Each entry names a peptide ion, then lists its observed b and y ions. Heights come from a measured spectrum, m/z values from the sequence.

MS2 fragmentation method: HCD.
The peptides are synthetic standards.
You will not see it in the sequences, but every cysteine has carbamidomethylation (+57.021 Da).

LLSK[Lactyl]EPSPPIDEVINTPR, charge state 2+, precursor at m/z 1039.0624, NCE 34
175.12	7	y1+
227.18	9	b2+
272.17	6	y2+
314.21	3	b3+
373.22	3	y3+
487.26	5	y4+
514.32	2	b4+
577.31	3	y10++
600.35	6	y5+
625.84	30	y11++
643.37	5	b5+
699.41	4	y6+
717.88	1	y13++
828.46	13	y7+
943.48	5	y8+
1056.57	2	y9+
1153.62	7	y10+
1250.67	35	y11+
1337.71	7	y12+
1434.76	100	y13+
1563.80	8	y14+
1850.95	1	y16+

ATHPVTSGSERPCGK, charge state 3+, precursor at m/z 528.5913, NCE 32
147.11	1	y1+
173.09	2	b2+
310.15	20	b3+
461.22	4	y4+
489.23	1	y9++
539.75	19	y10++
589.29	12	y11++
617.32	2	y5+
637.81	100	y12++
706.34	5	y13++
719.33	1	b14++
746.36	2	y6+
833.39	3	y7+
890.41	6	y8+
977.45	13	y9+
1078.49	31	y10+
1177.56	5	y11+

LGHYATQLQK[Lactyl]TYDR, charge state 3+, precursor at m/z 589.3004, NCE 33
171.11	3	b2+
175.12	51	y1+
290.15	12	y2+
308.17	22	b3+
377.69	9	y5++
386.19	10	b7++
441.72	2	y6++
442.73	1	b8++
453.21	32	y3+
471.24	12	b4+
498.26	2	y7++
542.27	20	b5+
554.26	86	y4+
643.32	15	b6+
754.37	100	y5+
771.38	41	b7+
882.43	48	y6+
884.46	18	b8+
995.52	21	y7+
1012.52	9	b9+

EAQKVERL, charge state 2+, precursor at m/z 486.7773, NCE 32
132.10	3	y1+
201.09	7	b2+
288.20	15	y2+
322.71	14	y5++
329.15	8	b3+
386.74	7	y6++
417.25	45	y3+
421.23	62	b7++
422.26	25	y7++
516.31	100	y4+
556.31	3	b5+
644.41	84	y5+
772.47	36	y6+
841.45	3	b7+
843.50	5	y7+

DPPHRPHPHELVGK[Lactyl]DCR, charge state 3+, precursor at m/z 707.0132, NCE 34
175.12	55	y1+
706.86	99	b12++
707.31	42	y5+
835.43	100	b14++
837.41	73	b7+

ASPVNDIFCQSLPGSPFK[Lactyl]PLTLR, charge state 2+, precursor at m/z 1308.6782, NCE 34
175.12	17	y1+
288.20	4	y2+
389.25	5	y3+
584.27	3	b6+
599.39	34	y5+
697.35	3	b7+
799.50	4	y6+
1043.62	25	y8+
1130.66	2	y9+
1187.68	6	y10+
1284.73	100	y11+
1397.82	7	y12+
1484.85	17	y13+
1612.91	6	y14+

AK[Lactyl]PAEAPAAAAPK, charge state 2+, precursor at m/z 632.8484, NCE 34
147.11	6	y1+
244.17	23	y2+
272.16	37	b2+
313.19	3	y7++
315.20	6	y3+
369.21	1	b3+
386.24	4	y4+
440.25	1	b4+
457.28	5	y5+
497.27	23	y11++
528.31	1	y6+
569.29	1	b5+
625.37	41	y7+
696.40	17	y8+
737.38	1	b7+
825.45	22	y9+
896.48	19	y10+
950.49	1	b10+
993.54	100	y11+

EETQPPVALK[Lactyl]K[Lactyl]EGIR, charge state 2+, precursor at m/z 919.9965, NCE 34
175.12	5	y1+
259.09	13	b2+
288.20	1	y2+
345.22	8	y3+
360.14	3	b3+
474.27	4	y4+
488.20	1	b4+
529.81	1	y8++
627.87	12	y10++
674.38	9	y5+
676.40	78	y11++
781.37	1	b7+
852.41	1	b8+
874.50	14	y6+
987.58	16	y7+
1058.62	28	y8+
1157.69	8	y9+
1254.74	37	y10+
1351.79	100	y11+
1479.85	1	y12+
1580.90	1	y13+

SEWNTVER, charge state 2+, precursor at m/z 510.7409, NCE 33
175.12	31	y1+
217.08	27	b2+
304.16	31	y2+
402.70	1	y6++
403.16	2	b3+
403.23	17	y3+
504.28	30	y4+
517.20	1	b4+
618.32	69	y5+
804.40	100	y6+
933.44	2	y7+

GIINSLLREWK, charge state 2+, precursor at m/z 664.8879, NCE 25
147.11	25	y1+
333.19	75	y2+
523.29	25	y8++
579.84	100	y9++
996.58	75	b9+
1045.58	50	y8+
1182.66	25	b10+